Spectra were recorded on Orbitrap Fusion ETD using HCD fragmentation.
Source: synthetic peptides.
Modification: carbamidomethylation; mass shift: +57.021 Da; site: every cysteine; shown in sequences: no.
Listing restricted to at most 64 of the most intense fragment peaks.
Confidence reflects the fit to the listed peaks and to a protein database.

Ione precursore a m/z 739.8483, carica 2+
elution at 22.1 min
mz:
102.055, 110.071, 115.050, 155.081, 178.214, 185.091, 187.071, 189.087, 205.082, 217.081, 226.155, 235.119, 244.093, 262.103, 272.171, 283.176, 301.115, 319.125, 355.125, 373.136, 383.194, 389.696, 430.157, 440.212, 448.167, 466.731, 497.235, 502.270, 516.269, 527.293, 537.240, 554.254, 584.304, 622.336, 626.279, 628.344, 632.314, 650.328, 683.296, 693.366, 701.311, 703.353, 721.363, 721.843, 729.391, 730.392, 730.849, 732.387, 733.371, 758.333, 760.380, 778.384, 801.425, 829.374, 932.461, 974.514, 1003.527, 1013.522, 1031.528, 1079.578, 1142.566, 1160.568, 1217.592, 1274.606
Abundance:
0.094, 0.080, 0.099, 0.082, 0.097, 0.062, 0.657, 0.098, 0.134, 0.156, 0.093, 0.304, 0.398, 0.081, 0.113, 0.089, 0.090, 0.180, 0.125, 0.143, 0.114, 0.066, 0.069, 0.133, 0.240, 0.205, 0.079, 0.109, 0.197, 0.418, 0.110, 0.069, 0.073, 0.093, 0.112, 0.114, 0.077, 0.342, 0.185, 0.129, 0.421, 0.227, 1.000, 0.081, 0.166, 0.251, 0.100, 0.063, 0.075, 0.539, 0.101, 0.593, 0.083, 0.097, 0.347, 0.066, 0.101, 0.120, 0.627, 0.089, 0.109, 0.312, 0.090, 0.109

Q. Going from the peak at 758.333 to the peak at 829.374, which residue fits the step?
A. The residue mass of alanine (A) is 71.037, which matches the gap of 71.041.

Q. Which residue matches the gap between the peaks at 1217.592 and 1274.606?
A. The match is glycine (G): gap 57.014, residue mass 57.021.

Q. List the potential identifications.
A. HPSSQLAGPGVEGGEG
Certainty: 99%

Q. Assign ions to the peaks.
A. Imm-E (102.055), Imm-H (110.071), internal-GG (115.050), internal-GP (155.081), internal-PS (185.091), y2-H2O (187.071), y2 (205.082), b2 (235.119), y3-H2O (244.093), y3 (262.103), y4-H2O (301.115), y4 (319.125), internal-EGGE (373.136), internal-PGVE (383.194), b8++ (389.696), y5-H2O (430.157), internal-PGVEG (440.212), y5 (448.167), b10++ (466.731), internal-PGVEGG (497.235), b11++ (516.269), b5 (537.240), internal-PSSQLA (584.304), a6 (622.336), b6-H2O (632.314), b6 (650.328), y8-H2O (683.296), a7 (693.366), y8 (701.311), b7-H2O (703.353), b7 (721.363), parent-H2O++ (730.849), y9 (758.333), b8-H2O (760.380), b8 (778.384), y10 (829.374), b10 (932.461), a11 (1003.527), b11-H2O (1013.522), b11 (1031.528), b12-H2O (1142.566), b12 (1160.568), b13 (1217.592), b14 (1274.606)

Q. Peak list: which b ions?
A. b2, b5, b6, b7, b8, b10, b11, b12, b13 and b14.

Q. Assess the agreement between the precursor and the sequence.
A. The theoretical m/z is 739.8471, which gives an error of +1.6 ppm.